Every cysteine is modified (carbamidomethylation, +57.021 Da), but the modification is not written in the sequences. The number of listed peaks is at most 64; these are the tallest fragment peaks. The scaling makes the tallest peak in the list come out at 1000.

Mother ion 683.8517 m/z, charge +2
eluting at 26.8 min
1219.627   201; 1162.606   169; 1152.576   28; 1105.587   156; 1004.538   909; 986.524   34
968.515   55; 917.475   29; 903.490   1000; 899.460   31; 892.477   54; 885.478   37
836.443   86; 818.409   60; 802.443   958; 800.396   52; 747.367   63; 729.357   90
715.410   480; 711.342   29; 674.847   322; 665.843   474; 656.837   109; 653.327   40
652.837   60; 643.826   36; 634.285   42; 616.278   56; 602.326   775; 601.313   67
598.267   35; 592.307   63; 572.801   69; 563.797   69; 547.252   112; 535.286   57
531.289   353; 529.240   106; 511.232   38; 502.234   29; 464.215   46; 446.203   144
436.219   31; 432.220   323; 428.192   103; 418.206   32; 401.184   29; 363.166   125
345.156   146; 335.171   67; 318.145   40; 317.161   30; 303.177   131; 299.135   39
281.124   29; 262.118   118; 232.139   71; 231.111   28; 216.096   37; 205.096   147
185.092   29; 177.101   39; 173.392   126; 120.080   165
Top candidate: FGGTTTSLAVEAGR
Confidence: 99%
Modified residues: none | Molecular formula: C58H95N17O21 | Theoretical neutral mass: 1365.6888 Da | Intensity explained: 78% | Cleavages seen: 12 of 13 | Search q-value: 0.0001 | Protein match: Beta-ketoacyl-[acyl-carrier-protein] synthase III (fabH, A0A0D8FRN1) | Protein positions: 44-57 | Taxon: Ferrimicrobium acidiphilum | Observed mass: 1365.689 Da | Stretches of unproven order: G13-R14
Labelled peaks:
1219.627   201 "y13"; 1162.606   169 "y12"; 1152.576   28 "?"; 1105.587   156 "y11"; 1004.538   909 "y10"; 986.524   34 "y10-H2O"
968.515   55 "?"; 917.475   29 "b10-H2O"; 903.490   1000 "y9"; 899.460   31 "?"; 892.477   54 "?"; 885.478   37 "y9-H2O"
836.443   86 "?"; 818.409   60 "b9-H2O"; 802.443   958 "y8"; 800.396   52 "?"; 747.367   63 "b8-H2O"; 729.357   90 "?"
715.410   480 "y7"; 711.342   29 "?"; 674.847   322 "prec-H2O++"; 665.843   474 "?"; 656.837   109 "?"; 653.327   40 "?"
652.837   60 "?"; 643.826   36 "?"; 634.285   42 "b7-H2O"; 616.278   56 "?"; 602.326   775 "y6"; 601.313   67 "y13-H2O++"
598.267   35 "?"; 592.307   63 "?"; 572.801   69 "y12-H2O++"; 563.797   69 "?"; 547.252   112 "b6-H2O"; 535.286   57 "?"
531.289   353 "y5"; 529.240   106 "?"; 511.232   38 "?"; 502.234   29 "?"; 464.215   46 "b5"; 446.203   144 "b5-H2O"
436.219   31 "a5"; 432.220   323 "y4"; 428.192   103 "?"; 418.206   32 "?"; 401.184   29 "?"; 363.166   125 "b4"
345.156   146 "b4-H2O"; 335.171   67 "a4"; 318.145   40 "?"; 317.161   30 "?"; 303.177   131 "y3"; 299.135   39 "?"
281.124   29 "?"; 262.118   118 "b3"; 232.139   71 "y2"; 231.111   28 "?"; 216.096   37 "internal-GGT"; 205.096   147 "b2"
185.092   29 "?"; 177.101   39 "a2"; 173.392   126 "?"; 120.080   165 "imm(F)"

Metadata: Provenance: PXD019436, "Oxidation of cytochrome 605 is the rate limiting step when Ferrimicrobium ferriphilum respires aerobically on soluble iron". The material is from Ferrimicrobium acidiphilum DSM 19497. Sample details: run type: fraction series; strain: DSM 19497; material: cells; fraction: basic reverse phase fraction 08. Proteins were digested with trypsin. Acquisition: HCD on Orbitrap Fusion.